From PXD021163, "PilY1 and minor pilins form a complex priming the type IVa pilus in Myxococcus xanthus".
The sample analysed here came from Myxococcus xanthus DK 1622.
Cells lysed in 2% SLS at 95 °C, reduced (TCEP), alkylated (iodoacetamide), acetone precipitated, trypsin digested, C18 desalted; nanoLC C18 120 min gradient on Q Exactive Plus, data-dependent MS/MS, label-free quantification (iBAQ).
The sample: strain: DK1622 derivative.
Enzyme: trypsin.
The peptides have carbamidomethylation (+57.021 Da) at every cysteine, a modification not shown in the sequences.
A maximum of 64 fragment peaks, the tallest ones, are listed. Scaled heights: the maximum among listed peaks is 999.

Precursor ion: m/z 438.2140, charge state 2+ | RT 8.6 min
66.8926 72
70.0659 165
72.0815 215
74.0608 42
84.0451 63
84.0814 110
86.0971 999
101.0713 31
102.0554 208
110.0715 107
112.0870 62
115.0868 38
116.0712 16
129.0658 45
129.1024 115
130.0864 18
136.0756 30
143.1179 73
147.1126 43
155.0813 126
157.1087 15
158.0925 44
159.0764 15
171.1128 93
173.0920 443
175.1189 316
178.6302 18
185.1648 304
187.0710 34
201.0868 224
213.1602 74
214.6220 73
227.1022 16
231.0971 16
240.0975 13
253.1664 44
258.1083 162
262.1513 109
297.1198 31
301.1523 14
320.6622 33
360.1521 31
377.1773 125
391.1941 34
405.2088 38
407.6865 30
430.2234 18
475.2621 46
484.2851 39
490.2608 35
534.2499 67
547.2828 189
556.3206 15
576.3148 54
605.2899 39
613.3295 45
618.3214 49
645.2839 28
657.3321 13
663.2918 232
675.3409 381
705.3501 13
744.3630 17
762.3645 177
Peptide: AEGAGISDR
Chance of being right: 99%
Molecular formula: C34H58N12O15; Cleavages seen: 6 of 8; Source protein: DNA polymerase III subunit gamma/tau (dnaX, Q1DAZ7); Position in protein: 193-201; Taxon: Myxococcus xanthus; Precursor neutral mass: 874.413 Da; Order taken from the database: A1-E2, S7-D8
Annotated peaks: imm E-18 at 84.0451, imm L/I at 86.0971, int(GA-28) at 101.0713, imm E at 102.0554, imm R-17 at 112.0870, int(GA) at 129.0658, int(GI-28) at 143.1179, y_1-18 at 157.1087, y_1-17 at 158.0925, int(EG-28) at 159.0764, int(GI) at 171.1128, a_2 at 173.0920, y_1 at 175.1189, int(EG) at 187.0710, b_2 at 201.0868, b_3-18 at 240.0975, b_3 at 258.1083, y_6-17^2 at 301.1523, y_3-17 at 360.1521, y_3 at 377.1773, y_4 at 490.2608, y_5 at 547.2828, y_6 at 618.3214, y_7-18 at 657.3321, y_7 at 675.3409